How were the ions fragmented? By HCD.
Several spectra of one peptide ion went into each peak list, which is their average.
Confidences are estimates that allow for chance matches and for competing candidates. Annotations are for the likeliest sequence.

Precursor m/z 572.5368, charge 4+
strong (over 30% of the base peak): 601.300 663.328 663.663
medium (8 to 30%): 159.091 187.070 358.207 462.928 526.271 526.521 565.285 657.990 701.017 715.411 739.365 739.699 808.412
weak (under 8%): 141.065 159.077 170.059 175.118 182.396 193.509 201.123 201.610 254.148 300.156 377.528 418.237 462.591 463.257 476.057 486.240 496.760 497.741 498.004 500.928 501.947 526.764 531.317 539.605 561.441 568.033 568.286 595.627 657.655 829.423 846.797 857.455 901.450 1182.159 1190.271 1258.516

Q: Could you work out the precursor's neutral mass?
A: That works out to 2286.118 Da: (m/z − 1.00728) × 4.

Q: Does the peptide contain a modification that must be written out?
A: Modifications to report: none.

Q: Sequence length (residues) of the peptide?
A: 18 residues in total.

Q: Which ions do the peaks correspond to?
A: 175.118 y1, 418.237 y3, 531.317 y4, 715.411 y6, 358.207 y6++, 496.760 y8++, 565.285 y9++, 462.591 y11+++, 500.928 y12+++, 808.412 y13++, 901.450 y14++, 601.300 y14+++, 663.328 y15+++, 497.741 y15++++, 701.017 y16+++, 739.365 y17+++, 187.070 b2, 300.156 b3, 486.240 b4, 159.077 a2, 568.033 parent-H2O++++, 568.286 parent-NH3++++, 201.123 int SL, 159.091 immonium W, 663.663 y15+++ iso1, 739.699 y17+++ iso1

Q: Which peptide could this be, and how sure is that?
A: ADIWWDDKKHYNPSLKDR
ID confidence: 99%
Other contenders: n/a